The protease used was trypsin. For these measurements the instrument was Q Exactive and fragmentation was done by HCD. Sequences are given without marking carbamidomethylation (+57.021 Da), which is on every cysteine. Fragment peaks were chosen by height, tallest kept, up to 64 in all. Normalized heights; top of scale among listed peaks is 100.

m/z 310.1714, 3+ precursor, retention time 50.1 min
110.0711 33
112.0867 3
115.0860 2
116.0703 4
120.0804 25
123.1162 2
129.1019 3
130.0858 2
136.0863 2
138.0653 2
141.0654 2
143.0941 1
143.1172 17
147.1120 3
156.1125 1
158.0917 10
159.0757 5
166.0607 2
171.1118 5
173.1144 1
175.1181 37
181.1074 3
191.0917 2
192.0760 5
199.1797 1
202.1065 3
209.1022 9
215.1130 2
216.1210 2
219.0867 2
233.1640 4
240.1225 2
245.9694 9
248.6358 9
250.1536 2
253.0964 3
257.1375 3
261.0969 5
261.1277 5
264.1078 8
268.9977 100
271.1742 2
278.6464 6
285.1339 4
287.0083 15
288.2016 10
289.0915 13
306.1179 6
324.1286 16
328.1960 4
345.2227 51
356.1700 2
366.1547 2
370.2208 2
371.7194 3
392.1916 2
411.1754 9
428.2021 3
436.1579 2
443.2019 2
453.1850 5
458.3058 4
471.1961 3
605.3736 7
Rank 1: DAHFIGIR
How sure: 0.99
Runners-up: none
Bonds covered: 6 of 7
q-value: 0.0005
Order taken from the database: D1-A2
What each peak is:
175.1181  y1
288.2016  y2
345.2227  y3
173.1144  y3^2
458.3058  y4
605.3736  y5
371.7194  y6^2
324.1286  b3
471.1961  b4
158.0917  y1-17
271.1742  y2-17
328.1960  y3-17
306.1179  b3-18
453.1850  b4-18
159.0757  a2
443.2019  a4
143.1172  int IG-28
171.1118  int IG
181.1074  int AH-28
209.1022  int AH
257.1375  int HF-28
285.1339  int HF
356.1700  int AHF
110.0711  imm H
112.0867  imm R-17
120.0804  imm F